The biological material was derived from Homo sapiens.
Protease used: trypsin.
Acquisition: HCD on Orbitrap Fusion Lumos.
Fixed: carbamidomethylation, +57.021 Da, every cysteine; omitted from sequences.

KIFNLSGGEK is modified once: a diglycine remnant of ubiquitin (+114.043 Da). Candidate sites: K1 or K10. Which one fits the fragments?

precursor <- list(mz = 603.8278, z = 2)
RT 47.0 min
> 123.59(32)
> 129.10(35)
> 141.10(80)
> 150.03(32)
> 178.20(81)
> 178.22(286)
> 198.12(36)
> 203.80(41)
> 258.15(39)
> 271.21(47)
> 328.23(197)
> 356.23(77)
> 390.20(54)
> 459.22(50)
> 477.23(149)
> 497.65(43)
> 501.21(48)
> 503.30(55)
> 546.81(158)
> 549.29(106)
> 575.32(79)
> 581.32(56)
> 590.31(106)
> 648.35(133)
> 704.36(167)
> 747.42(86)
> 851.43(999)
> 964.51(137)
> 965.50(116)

The assignment to K1 agrees with y_5 at 477.23, y_8 at 851.43 and y_9 at 964.51, while the assignment to K10 does not. The location is K1: K[GG]IFNLSGGEK.

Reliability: near certain, 99%
Labelled peaks:
| m/z | ion |
|---|---|
| 390.20 | y_4 |
| 477.23 | y_5 +S |
| 590.31 | y_6 +L |
| 704.36 | y_7 +N |
| 851.43 | y_8 +F |
| 964.51 | y_9 +I |
| 356.23 | b_2 +K[GG]I |
| 503.30 | b_3 +F |
| 129.10 | y_1-H2O |
| 459.22 | y_5-H2O |
| 328.23 | a_2 |